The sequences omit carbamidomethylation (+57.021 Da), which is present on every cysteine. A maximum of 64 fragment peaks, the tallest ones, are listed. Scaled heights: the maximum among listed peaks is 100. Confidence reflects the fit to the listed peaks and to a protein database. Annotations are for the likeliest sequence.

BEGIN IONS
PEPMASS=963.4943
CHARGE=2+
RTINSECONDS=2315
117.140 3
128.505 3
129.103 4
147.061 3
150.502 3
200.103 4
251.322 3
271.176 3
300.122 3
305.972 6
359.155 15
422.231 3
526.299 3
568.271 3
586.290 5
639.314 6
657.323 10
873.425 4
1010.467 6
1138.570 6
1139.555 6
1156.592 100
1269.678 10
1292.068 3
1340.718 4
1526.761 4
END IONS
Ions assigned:
y1-H2O 129.10
b3 200.10
internal-TGEA 359.16
b7-H2O 568.27
b7 586.29
b8-H2O 639.31
b8 657.32
y11-H2O 1138.57
y11-NH3 1139.56
y11 1156.59
y12 1269.68
y13 1340.72
y15 1526.76
Candidate peptides:
- AAGVTGEAIPIN[Ammonia-loss]GGTNHVHK: speculative
- AAGVTGEAIPINGGTN[Ammonia-loss]HVHK: speculative
Same sequence; the site is what is uncertain.
Neutral mass: 1924.974 Da

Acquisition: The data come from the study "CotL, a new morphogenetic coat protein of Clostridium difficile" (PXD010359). Sample source (organism): Clostridioides difficile 630. Spore protein pellets in 8 M urea/100 mM NH4HCO3, sonicated, reduced (TCEP), alkylated (iodoacetamide), digested with Lys-C then trypsin, C18 desalted; nLC-1000 coupled to Q Exactive HF, DDA. The proteins had been digested by trypsin. Instrument used: Q Exactive HF. Fragmentation used: HCD.